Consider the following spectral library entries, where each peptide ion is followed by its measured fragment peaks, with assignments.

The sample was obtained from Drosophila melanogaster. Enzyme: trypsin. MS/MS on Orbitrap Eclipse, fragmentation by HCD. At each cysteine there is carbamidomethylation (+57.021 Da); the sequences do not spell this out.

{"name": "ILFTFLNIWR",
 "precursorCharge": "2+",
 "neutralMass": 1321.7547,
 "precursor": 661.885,
 "mz": [120.0805,129.1020,133.0856,136.0755,143.1177,147.1124,159.0915,169.0973,171.1377,175.1188,176.1067,199.1802,200.1391,221.1280,227.1752,227.1997,228.1349,230.1131,231.1130,233.1647,249.1228,344.1696,344.1953,361.1981,362.2059,378.1809,474.2793,477.3207,539.7982,588.3248,650.3646,701.4077,810.1014,848.4764,924.4954,949.5226,1078.5835,1079.5754,1096.5914,1209.6746],
 "intensity": [31.0,18.6,13.6,16.4,6.3,6.8,4.7,3.8,17.2,9.2,5.5,61.7,3.7,10.6,42.6,4.8,4.6,4.2,4.7,8.5,6.0,3.7,4.6,7.8,4.8,4.2,3.9,4.2,5.3,21.1,4.1,27.7,3.7,49.0,3.7,61.2,6.5,7.2,100.0,12.3],
 "annotation": ["Imm-F","","","","","","Imm-W","","","y(1)","","a(2)","int(LN-28)","int(FT-28)","b(2)","","int(LN)","","int(FT-18)","","int(FT)","y(2)-17","int(LFT-18)","y(2)","int(LFT)","","y(3)","","y(8)-18^2+","y(4)","","y(5)","","y(6)","","y(7)","y(8)-18","","y(8)","y(9)"]}
How sure: confident

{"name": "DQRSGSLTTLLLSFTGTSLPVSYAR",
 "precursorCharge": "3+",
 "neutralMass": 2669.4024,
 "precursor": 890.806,
 "mz": [175.1187,199.1798,227.2002,232.1405,243.1342,282.1808,310.1580,315.1092,329.1447,411.2236,496.2495,521.2692,539.2839,586.8160,601.3414,668.3389,692.3704,700.4080,805.4543,892.4885,927.5324,931.4553,977.8321,979.5270,983.4955,993.5314,1040.6201,1050.5543,1059.5413,1092.6080,1151.6038,1168.6755,1172.6122,1298.6785,1299.6509,1354.7205,1367.7097,1373.7367,1385.7094,1578.8934],
 "intensity": [29.6,20.0,20.5,19.5,18.3,22.3,44.7,40.3,18.2,25.7,19.8,50.4,21.9,30.7,18.7,41.7,77.1,51.7,35.2,39.4,68.8,18.7,23.1,37.2,39.6,42.7,30.6,100.0,52.4,47.8,54.1,36.9,43.0,31.1,22.7,18.5,21.8,20.0,29.8,23.6],
 "annotation": ["y(1)","","","","","","","","","","y(4)","b(10)-18^2+","","b(11)^2+","","","y(6)","","y(7)","y(8)","","","","","","y(9)","","y(10)","b(10)","y(21)^2+","y(11)","","","y(12)","","b(13)-18","","","y(13)",""]}
How sure: confident

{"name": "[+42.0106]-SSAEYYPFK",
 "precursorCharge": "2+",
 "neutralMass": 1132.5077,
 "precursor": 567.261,
 "mz": [110.0713,113.0597,120.0808,129.1023,130.0499,130.0863,131.0703,131.0815,136.0757,143.1179,147.1129,159.0765,173.0921,175.1190,181.0608,183.1492,199.0714,199.1078,201.0871,217.0821,217.1338,224.1032,227.0850,242.1136,245.1285,252.0979,270.1090,288.1196,294.1819,310.1588,373.2238,381.1409,391.2343,417.1618,554.2975,717.3604,828.3918,846.4015,908.4721,917.4385],
 "intensity": [7.7,4.6,19.4,39.9,4.5,11.9,5.7,18.5,23.5,4.6,22.3,13.2,5.3,7.6,17.3,10.8,24.2,6.1,6.8,4.7,13.1,13.6,4.5,7.0,12.0,9.0,19.8,21.5,15.5,8.0,4.4,6.9,100.0,10.1,27.1,25.1,10.6,36.0,7.1,10.7],
 "annotation": ["","","Imm-F","y(1)-18","b(1)","y(1)-17","","int(SA-28)","Imm-Y","","y(1)","int(SA)","int(AE-28)","","","","b(2)-18","","int(AE)","b(2)","int(PF-28)","","","","int(PF)","","b(3)-18","b(3)","y(2)","","y(3)-18","","y(3)","b(4)","y(4)","y(5)","y(6)-18","y(6)","","y(7)"]}
How sure: confident

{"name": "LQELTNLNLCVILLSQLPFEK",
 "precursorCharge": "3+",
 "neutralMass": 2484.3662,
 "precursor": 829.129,
 "mz": [159.0910,181.6162,185.1644,191.7921,194.7943,197.1284,207.5517,212.3492,227.1750,227.2001,228.2947,242.1490,245.1278,258.1450,276.1562,315.1099,371.1930,374.1698,512.2810,520.2763,523.1921,539.2818,554.8029,582.1920,596.7178,604.3355,633.3589,706.8854,761.4163,795.4236,812.4476,848.4498,961.5334,1039.5713,1074.6168,1108.5957,1187.6987,1298.6766,1675.9441],
 "intensity": [6.0,16.7,9.5,6.2,7.3,10.9,7.2,6.1,9.5,58.8,7.2,19.5,8.3,9.0,9.7,10.8,10.4,10.7,7.1,100.0,9.1,9.3,10.1,7.5,7.7,12.7,15.8,8.3,10.2,7.9,14.8,70.3,38.9,8.5,35.9,17.3,19.4,23.0,9.0],
 "annotation": ["","","","","","","","","int(IL)","","","b(2)","int(PF)","y(2)-18","y(2)","","b(3)","int(PFE)","","y(4)","","","","","","","y(5)","","y(6)","b(7)-17","b(7)","y(7)","y(8)","b(9)","y(9)","","y(10)","b(11)",""]}
How sure: confident

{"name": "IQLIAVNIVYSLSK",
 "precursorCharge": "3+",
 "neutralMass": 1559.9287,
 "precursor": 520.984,
 "mz": [133.0856,136.0755,149.0446,151.0414,167.0552,169.0521,177.1118,200.1387,221.0839,223.0635,227.2003,234.1445,239.0946,239.1640,241.0919,242.1496,281.0514,283.0495,299.0619,301.0595,344.9754,346.9735,347.2280,355.2336,359.0282,361.0268,415.0361,416.0368,417.0343,426.2715,434.2605,505.1058,539.3548,579.3133,597.3234,638.4211,696.3914,752.4658,809.4752,923.5205],
 "intensity": [18.3,5.5,28.1,7.0,25.7,7.2,7.9,5.0,4.5,15.4,5.1,10.3,7.4,10.9,6.2,9.7,21.2,18.0,100.0,98.0,9.1,22.7,7.4,11.4,8.9,18.0,9.7,9.9,62.8,6.4,8.5,4.5,9.9,4.4,33.1,6.5,24.0,5.8,7.0,4.3],
 "annotation": ["","Imm-Y","","","","","","","","","","y(2)","","","","b(2)","","","","","","","y(3)","b(3)","","","","","","int(QLIA)","y(4)","","b(5)","y(5)-18","y(5)","b(6)","y(6)","b(7)","y(7)","y(8)"]}
How sure: confident